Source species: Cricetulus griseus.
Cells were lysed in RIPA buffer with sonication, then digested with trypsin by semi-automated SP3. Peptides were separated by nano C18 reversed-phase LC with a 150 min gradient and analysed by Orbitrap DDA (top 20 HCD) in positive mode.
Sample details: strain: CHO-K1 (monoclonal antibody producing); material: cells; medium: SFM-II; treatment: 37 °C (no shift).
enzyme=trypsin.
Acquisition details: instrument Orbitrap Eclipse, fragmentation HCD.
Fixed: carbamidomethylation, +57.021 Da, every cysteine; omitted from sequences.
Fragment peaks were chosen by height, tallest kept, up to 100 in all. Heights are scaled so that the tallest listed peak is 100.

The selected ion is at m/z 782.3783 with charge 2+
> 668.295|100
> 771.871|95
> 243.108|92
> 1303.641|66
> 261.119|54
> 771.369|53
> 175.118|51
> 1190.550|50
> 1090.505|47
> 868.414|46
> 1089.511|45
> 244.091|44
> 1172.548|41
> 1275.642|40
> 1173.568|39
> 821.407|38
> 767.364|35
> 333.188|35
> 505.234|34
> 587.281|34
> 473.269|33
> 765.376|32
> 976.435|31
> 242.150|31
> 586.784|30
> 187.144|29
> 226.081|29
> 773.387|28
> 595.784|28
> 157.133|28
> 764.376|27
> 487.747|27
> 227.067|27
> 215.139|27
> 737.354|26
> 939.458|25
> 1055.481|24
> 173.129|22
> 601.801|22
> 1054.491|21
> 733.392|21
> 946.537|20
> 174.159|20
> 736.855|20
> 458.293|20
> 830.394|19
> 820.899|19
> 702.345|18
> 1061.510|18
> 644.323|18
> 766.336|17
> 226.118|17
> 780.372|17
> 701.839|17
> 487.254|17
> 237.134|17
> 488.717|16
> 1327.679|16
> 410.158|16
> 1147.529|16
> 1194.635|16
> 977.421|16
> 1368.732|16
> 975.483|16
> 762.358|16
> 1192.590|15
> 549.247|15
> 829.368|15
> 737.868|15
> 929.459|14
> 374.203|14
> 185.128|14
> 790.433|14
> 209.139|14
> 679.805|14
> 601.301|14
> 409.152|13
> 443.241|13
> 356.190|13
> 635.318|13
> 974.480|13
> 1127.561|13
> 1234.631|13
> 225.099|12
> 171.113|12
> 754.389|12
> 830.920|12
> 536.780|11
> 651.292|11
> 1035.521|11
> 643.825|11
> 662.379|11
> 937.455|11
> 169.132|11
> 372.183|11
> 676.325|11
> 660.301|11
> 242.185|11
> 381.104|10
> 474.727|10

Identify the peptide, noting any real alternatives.
ATNRPECFLTIQN, confident, 99%

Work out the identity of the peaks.
261.119 y2 | 374.203 y3 | 443.241 b4 | 829.368 b7 | 976.435 b8 | 488.717 b8²⁺ | 1089.511 b9 | 1190.550 b10 | 595.784 b10²⁺ | 1303.641 b11 | 243.108 y2-H2O | 244.091 y2-NH3 | 356.190 y3-H2O | 737.868 y12-H2O²⁺ | 1172.548 b10-H2O | 586.784 b10-H2O²⁺ | 1275.642 a11 | 773.387 parent-H2O²⁺ | 587.281 b10-H2O²⁺+i